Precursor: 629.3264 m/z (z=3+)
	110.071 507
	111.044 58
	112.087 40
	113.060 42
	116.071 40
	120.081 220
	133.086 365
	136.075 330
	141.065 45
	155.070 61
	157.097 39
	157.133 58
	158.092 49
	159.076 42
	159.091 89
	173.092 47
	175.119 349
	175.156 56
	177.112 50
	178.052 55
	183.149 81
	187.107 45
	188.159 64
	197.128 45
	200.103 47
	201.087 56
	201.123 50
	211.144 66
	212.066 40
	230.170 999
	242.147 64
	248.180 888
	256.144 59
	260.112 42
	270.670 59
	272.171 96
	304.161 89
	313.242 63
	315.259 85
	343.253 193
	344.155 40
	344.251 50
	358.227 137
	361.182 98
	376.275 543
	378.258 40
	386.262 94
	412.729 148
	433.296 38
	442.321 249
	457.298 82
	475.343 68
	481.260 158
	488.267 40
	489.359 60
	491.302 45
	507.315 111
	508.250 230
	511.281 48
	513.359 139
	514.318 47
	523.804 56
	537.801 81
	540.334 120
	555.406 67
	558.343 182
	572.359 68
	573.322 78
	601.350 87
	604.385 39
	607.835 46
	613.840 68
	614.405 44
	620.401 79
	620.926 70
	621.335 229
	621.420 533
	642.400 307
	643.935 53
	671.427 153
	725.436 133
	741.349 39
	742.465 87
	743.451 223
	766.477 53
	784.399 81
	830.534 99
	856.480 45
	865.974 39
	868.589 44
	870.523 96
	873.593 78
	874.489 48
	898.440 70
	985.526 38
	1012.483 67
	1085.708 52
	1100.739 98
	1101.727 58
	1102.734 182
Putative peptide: (tmt)-IVAETMNNYLFGER - 99%
Modifications: a TMT 6/10/11-plex tag on the N-terminus
Elemental formula: C81[13C]4H133N20[15N]O25S
Mass error: -1.7 ppm
Cleavages seen: 13 of 13
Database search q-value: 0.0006
From protein: MKI67 FHA domain-interacting nucleolar phosphoprotein (NIFK, Q9BYG3)
Residues: 101-114
Species: Homo sapiens
Neutral mass: 1884.957 Da
Order not fixed by the main ion series: none
Identified fragments:
230.170,tag ion
175.119,y1
136.075,Imm-Y
642.400,b4
442.321,b2
508.250,y4
621.335,y5
743.451,b5
120.081,Imm-F
343.253,b1
513.359,b3
725.436,b5-H2O
361.182,y3
304.161,y2
315.259,a1
784.399,y6
898.440,y7
1012.483,y8
158.092,y1-NH3
874.489,b6
856.480,b6-H2O
614.405,a4
112.087,Imm-R-NH3
344.155,y3-NH3

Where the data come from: The proteins were cleaved with trypsin.